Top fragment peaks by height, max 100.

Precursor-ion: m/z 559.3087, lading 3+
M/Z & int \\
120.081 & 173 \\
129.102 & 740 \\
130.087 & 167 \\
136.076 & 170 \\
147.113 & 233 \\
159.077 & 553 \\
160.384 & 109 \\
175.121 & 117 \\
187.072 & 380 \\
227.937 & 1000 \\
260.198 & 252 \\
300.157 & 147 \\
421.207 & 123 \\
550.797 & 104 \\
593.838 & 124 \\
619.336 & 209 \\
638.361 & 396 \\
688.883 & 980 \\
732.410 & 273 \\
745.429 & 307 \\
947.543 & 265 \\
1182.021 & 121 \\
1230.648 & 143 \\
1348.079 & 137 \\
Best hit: DALTAEKSKIETEIK 99%
Molecular formula: C72H126N18O27
Theoretical neutral mass: 1674.9040 Da
Intensity explained: 70%
Bond coverage: 8 of 14
Neutral mass: 1674.904 Da
Peaks accounted for:
- 688.883: y12^2
- 129.102: y1-H2O
- 159.077: a2
- 638.361: y11^2
- 187.072: b2
- 745.429: y13^2
- 732.410: y6
- 947.543: y8
- 260.198: y2
- 147.113: y1
- 619.336: y5
- 130.087: y1-NH3
- 300.157: b3
- 593.838: y10-H2O^2

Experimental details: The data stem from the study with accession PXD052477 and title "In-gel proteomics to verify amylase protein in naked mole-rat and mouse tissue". The study covers Mus musculus and Heterocephalus glaber. Sample conditions: extract: in-gel tryptic digest. Peptides were produced with trypsin as the protease. The peptide ions were fragmented by HCD; the mass spectrometer was Orbitrap Exploris 480.